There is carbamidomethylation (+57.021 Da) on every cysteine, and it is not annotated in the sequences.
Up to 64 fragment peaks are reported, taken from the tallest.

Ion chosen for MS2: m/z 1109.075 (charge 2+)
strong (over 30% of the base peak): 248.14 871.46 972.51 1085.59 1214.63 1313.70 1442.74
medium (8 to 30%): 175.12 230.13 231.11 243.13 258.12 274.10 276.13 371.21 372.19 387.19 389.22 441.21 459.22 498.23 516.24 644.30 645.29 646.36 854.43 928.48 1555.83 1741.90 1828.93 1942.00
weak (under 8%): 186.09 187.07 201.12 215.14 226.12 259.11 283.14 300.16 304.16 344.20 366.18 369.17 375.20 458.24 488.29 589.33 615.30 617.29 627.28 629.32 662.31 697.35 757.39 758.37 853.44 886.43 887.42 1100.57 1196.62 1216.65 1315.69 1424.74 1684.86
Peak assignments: y(1) = 175.12 | int(GE) = 187.07 | int(LS) = 201.12 | int(LT) = 215.14 | int(PQ) = 226.12 | int(EL) = 243.13 | a(2) = 248.14 | b(2)-H2O = 258.12 | b(2)-NH3 = 259.11 | int(SGE) = 274.10 | b(2) = 276.13 | int(PQG) = 283.14 | int(GEL) = 300.16 | y(2) = 304.16 | b(3)-H2O = 371.21 | b(3)-NH3 = 372.19 | y(3) = 375.20 | int(LSGE) = 387.19 | b(3) = 389.22 | b(4)-H2O = 458.24 | b(4)-NH3 = 459.22 | y(5) = 589.33 | y(6)-NH3 = 629.32 | b(6)-H2O = 644.30 | b(6)-NH3 = 645.29 | b(6) = 662.31 | b(7)-H2O = 757.39 | b(7)-NH3 = 758.37 | y(8)-H2O = 853.44 | y(8)-NH3 = 854.43 | y(8) = 871.46 | b(8)-H2O = 886.43 | b(8)-NH3 = 887.42 | y(9) = 972.51 | y(10) = 1085.59 | y(11)-H2O = 1196.62 | y(11) = 1214.63 | y(12) = 1313.70 | y(13)-H2O = 1424.74 | y(13) = 1442.74 | y(14) = 1555.83 | y(15) = 1684.86 | y(16) = 1741.90 | y(17) = 1828.93 | y(18) = 1942.00
Putative IDs:
1. QFLSGELEVELTPQGTLAER - 99%
Modified residues: none
Monoisotopic mass: 2216.1325 Da
Intensity explained: 83%
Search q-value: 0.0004
Taxon: Mus musculus
Measured neutral mass: 2216.135 Da
Residues whose order the peaks leave open: Q1-F2, P13-G15, T16-L17

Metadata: Sample organism: Mus musculus. The sample: run type: fraction series; material: brain mitochondria; genotype: Clpp knockout; extract: digitonin-solubilised mitochondrial complexes. Cleaved with trypsin. MS/MS on Q Exactive, fragmentation by HCD.